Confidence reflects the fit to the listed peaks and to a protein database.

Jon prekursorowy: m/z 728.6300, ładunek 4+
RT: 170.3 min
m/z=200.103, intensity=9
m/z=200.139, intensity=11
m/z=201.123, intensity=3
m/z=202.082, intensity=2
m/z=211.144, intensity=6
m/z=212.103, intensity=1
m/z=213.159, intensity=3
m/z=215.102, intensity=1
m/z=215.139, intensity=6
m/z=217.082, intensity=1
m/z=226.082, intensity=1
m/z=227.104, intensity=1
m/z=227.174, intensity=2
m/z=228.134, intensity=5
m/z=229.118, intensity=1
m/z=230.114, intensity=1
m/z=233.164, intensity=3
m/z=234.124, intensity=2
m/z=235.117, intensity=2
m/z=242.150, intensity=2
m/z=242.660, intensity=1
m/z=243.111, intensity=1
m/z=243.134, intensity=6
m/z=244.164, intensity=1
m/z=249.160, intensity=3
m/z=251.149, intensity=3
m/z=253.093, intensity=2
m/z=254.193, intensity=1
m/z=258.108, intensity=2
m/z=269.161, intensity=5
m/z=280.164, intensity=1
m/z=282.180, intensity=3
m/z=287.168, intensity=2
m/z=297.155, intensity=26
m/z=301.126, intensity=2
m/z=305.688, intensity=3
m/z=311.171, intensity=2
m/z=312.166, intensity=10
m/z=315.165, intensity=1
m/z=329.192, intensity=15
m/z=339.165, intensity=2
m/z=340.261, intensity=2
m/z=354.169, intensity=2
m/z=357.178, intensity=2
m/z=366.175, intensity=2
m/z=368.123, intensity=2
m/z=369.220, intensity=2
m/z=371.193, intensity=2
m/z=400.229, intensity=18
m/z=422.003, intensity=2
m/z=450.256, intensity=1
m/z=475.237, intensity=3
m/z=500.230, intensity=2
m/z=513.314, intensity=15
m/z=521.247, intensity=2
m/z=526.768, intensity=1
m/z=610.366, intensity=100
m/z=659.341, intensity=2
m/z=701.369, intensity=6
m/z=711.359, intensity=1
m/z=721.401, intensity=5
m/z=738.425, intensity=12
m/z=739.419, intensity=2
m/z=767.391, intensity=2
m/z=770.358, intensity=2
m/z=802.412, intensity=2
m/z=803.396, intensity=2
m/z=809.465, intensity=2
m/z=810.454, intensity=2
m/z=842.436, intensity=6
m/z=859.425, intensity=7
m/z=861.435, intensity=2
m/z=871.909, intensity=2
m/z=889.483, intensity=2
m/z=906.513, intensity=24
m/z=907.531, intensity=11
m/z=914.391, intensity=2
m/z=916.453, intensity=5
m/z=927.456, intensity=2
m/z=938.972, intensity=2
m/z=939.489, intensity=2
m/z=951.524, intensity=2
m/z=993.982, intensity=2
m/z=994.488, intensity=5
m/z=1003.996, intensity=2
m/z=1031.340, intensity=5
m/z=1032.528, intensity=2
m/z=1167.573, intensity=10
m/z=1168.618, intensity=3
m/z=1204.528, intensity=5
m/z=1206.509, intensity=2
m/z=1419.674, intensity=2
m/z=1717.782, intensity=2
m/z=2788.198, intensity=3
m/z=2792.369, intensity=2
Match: LEQEVSRPIDHDLANWTPAQPLAPGR with an M+1 precursor
How sure: probable
Also possible: none close
PTMs: none | Molecular formula: C128H200N38O40 | Calculated monoisotopic mass: 2909.4784 Da | Protein's organism: Homo sapiens | Order taken from the database: L1-E2, V5-R7, I9-D12, L13-A14, W16-T17, P24-R26
What each peak is:
329.192: y3
400.229: y4
513.314: y5
610.366: y6
305.688: y6^2+
738.425: y7
809.465: y8
906.513: y9
243.134: b2
371.193: b3
500.230: b4
842.436: b7
939.489: b8
1419.674: b12
802.412: b14^2+
859.425: b15^2+
861.435: b23^3+
312.166: y3-NH3
721.401: y7-NH3
889.483: y9-NH3
354.169: b3-NH3
993.982: b17-H2O^2+
994.488: b17-NH3^2+
215.139: a2
200.103: AQ internal
201.123: EV-CO internal
211.144: PI internal
229.118: EV internal
230.114: EQ-CO internal
253.093: DH internal
258.108: EQ internal
282.180: PLA internal
297.155: PAQ internal
339.165: QEV-H2O internal
357.178: QEV internal
366.175: IDH internal
368.123: DHD internal

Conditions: Taxon: Homo sapiens. Sample conditions: material: eutopic endometrial stromal cells; clinical group: control (no endometriosis); method: SILAC spike-in standard, Q Exactive LC-MS/MS. The protein sample was treated with trypsin for digestion. Ions fragmented via HCD.